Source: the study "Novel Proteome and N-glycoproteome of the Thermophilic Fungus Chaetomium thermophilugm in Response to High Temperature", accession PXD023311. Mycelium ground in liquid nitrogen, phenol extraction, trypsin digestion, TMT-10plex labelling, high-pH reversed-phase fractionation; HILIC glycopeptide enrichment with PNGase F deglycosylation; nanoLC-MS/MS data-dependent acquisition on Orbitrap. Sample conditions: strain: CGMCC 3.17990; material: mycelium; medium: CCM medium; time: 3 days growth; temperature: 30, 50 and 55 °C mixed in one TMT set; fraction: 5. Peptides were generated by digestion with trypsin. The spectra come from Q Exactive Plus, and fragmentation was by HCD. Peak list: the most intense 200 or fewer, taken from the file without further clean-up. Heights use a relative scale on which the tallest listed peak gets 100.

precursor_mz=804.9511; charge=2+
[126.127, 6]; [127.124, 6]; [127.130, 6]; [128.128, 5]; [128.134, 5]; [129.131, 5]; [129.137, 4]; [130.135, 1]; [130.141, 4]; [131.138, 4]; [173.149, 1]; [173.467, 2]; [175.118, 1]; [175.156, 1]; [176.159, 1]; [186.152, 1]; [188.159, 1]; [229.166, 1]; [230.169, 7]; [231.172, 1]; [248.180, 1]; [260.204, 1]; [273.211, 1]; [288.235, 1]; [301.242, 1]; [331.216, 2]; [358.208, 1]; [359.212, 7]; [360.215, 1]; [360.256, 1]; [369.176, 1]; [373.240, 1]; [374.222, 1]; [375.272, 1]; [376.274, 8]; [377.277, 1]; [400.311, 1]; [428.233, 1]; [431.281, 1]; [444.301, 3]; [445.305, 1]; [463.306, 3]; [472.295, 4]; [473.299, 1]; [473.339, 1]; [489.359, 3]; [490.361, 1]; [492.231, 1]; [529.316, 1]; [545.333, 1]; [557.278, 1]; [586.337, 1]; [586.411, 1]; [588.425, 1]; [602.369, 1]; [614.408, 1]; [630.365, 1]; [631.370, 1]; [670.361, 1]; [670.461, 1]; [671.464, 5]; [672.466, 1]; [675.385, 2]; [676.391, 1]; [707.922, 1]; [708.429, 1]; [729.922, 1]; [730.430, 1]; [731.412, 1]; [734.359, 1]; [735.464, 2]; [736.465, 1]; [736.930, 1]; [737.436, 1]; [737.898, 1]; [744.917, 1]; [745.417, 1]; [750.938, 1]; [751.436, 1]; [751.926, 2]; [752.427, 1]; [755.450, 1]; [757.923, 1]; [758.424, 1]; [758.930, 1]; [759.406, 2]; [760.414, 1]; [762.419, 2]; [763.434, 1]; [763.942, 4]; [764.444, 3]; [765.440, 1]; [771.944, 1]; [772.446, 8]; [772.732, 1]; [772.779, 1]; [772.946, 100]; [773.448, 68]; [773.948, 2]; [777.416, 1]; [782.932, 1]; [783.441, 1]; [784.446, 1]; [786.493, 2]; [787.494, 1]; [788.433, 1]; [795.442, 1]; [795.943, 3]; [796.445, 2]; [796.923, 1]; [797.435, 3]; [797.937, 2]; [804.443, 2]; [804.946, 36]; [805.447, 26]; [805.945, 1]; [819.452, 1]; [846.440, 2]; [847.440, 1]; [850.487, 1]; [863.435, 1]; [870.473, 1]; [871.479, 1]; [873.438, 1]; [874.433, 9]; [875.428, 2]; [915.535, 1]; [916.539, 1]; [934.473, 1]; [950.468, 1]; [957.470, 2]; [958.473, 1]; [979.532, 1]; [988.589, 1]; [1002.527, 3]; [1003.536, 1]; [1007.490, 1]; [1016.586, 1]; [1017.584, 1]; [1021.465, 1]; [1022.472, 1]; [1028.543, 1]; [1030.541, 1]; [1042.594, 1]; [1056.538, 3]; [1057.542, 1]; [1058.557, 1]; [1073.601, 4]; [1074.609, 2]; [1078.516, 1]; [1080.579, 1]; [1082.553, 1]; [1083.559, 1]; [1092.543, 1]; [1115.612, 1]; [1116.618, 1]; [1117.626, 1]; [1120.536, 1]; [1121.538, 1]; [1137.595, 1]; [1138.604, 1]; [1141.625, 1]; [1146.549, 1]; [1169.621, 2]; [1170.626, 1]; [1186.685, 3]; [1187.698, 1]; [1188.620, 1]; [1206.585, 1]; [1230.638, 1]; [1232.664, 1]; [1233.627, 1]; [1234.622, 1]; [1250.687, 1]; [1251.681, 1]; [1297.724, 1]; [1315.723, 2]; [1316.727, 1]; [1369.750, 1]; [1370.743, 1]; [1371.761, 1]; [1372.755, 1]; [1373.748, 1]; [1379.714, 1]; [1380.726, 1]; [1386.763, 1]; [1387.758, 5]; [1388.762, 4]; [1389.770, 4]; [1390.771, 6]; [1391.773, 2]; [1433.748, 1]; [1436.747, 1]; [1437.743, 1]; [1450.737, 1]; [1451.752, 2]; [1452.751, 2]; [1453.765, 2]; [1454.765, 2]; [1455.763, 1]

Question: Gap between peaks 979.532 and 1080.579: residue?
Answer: The match is threonine (T): gap 101.047, residue mass 101.048.

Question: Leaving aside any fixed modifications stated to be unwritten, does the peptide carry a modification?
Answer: Yep: a TMT 6/10/11-plex tag on the N-terminus, oxidation on M7 and a TMT 6/10/11-plex tag on K10.

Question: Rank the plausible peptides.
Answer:
1) [+229.1629]-EIGTEDM[+15.9949]VIK[+229.1629] (confidence 99%)

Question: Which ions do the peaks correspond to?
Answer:
| m/z | ion |
|---|---|
| 126.13 | tag reporter |
| 127.12 | tag reporter |
| 127.13 | tag reporter |
| 128.13 | tag reporter |
| 128.13 | tag reporter |
| 129.13 | tag reporter |
| 129.14 | tag reporter |
| 130.14 | tag reporter |
| 130.14 | tag reporter |
| 131.14 | tag reporter |
| 230.17 | intact tag |
| 231.17 | intact tag isotope |
| 331.22 | a1 |
| 359.21 | b1 |
| 360.22 | b1 isotope |
| 376.27 | y1 |
| 377.28 | y1 isotope |
| 444.30 | a2 |
| 445.31 | a2 isotope |
| 472.30 | b2 |
| 473.30 | b2 isotope |
| 489.36 | y2 |
| 490.36 | y2 isotope |
| 529.32 | b3 |
| 588.43 | y3 |
| 602.37 | a4 |
| 630.37 | b4 |
| 631.37 | b4 isotope |
| 671.46 | y4-CH4SO |
| 672.47 | y4-CH4SO isotope |
| 731.41 | a5 |
| 735.46 | y4 |
| 736.47 | y4 isotope |
| 759.41 | b5 |
| 760.41 | b5 isotope |
| 772.95 | precursor-CH4SO++ |
| 773.45 | precursor-CH4SO++ isotope |
| 773.95 | precursor-CH4SO++ 2nd isotope |
| 786.49 | y5-CH4SO |
| 787.49 | y5-CH4SO isotope |
| 795.94 | precursor-H2O++ |
| 796.45 | precursor-H2O++ isotope |
| 804.95 | precursor++ |
| 805.45 | precursor++ isotope |
| 805.95 | precursor++ 2nd isotope |
| 846.44 | a6 |
| 847.44 | a6 isotope |
| 850.49 | y5 |
| 874.43 | b6 |
| 915.54 | y6-CH4SO |
| 916.54 | y6-CH4SO isotope |
| 957.47 | b7-CH4SO |
| 958.47 | b7-CH4SO isotope |
| 979.53 | y6 |
| 1016.59 | y7-CH4SO |
| 1017.58 | y7-CH4SO isotope |
| 1021.47 | b7 |
| 1022.47 | b7 isotope |
| 1056.54 | b8-CH4SO |
| 1057.54 | b8-CH4SO isotope |
| 1073.60 | y8-CH4SO |
| 1074.61 | y8-CH4SO isotope |
| 1080.58 | y7 |
| 1092.54 | a8 |
| 1120.54 | b8 |
| 1121.54 | b8 isotope |
| 1137.60 | y8 |
| 1138.60 | y8 isotope |
| 1169.62 | b9-CH4SO |
| 1170.63 | b9-CH4SO isotope |
| 1186.69 | y9-CH4SO |
| 1187.70 | y9-CH4SO isotope |
| 1232.66 | y9-H2O |
| 1233.63 | b9 |
| 1234.62 | b9 isotope |
| 1250.69 | y9 |
| 1251.68 | y9 isotope |

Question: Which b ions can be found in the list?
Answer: b1, b2, b3, b4, b5, b6, b7, b8 and b9.

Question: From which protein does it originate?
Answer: Succinate--CoA ligase [ADP-forming] subunit beta, mitochondrial (CTHT_0005390, G0RY46, Chaetomium thermophilum), residues 516 to 525.